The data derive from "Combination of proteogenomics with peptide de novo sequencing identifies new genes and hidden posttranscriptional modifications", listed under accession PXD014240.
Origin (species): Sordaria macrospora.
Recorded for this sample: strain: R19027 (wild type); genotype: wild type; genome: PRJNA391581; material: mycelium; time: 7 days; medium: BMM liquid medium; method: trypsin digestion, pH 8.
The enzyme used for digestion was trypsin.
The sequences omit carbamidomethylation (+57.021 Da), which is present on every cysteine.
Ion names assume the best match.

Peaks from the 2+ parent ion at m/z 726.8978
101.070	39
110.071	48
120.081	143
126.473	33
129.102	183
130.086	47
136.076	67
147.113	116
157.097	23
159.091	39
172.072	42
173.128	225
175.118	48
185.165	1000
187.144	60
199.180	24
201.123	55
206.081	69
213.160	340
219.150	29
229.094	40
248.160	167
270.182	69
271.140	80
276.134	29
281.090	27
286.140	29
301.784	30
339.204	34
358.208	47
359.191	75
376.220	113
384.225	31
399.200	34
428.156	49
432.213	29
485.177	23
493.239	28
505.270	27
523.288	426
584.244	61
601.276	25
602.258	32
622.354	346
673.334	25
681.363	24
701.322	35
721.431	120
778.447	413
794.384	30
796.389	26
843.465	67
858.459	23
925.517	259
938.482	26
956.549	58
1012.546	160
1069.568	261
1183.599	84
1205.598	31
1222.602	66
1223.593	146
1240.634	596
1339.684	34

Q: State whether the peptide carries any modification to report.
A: No, nothing to report.

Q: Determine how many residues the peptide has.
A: The peptide is 14 residues long.

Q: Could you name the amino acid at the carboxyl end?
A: K = lysine.

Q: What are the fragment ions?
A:
147.113 → y1 +K
248.160 → y2 +T
376.220 → y3 +Q
523.288 → y4 +F
622.354 → y5 +V
721.431 → y6 +V
778.447 → y7 +G
925.517 → y8 +F
1012.546 → y9 +S
1069.568 → y10 +G
1183.599 → y11 +N
1240.634 → y12 +G
213.160 → b2 +IV
270.182 → b3 +G
384.225 → b4 +N
129.102 → y1-H2O
130.086 → y1-NH3
358.208 → y3-H2O
359.191 → y3-NH3
1223.593 → y12-NH3
185.165 → a2
157.097 → int(VG)
172.072 → int(GN)
229.094 → int(GNG)
271.140 → int(VGN)
276.134 → int(FQ)
101.070 → Q immonium
120.081 → F immonium

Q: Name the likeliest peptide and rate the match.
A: IVGNGSFGVVFQTK
Confidence: firm
Other candidates: none

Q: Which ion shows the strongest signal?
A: The peak at m/z 185.165 is a2: the first 2 residues (IV), charge 1+, minus CO.

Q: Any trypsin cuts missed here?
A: No, none.

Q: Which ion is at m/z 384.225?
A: What appears at m/z 384.225 is b4, namely the first 4 residues (IVGN), charge 1+.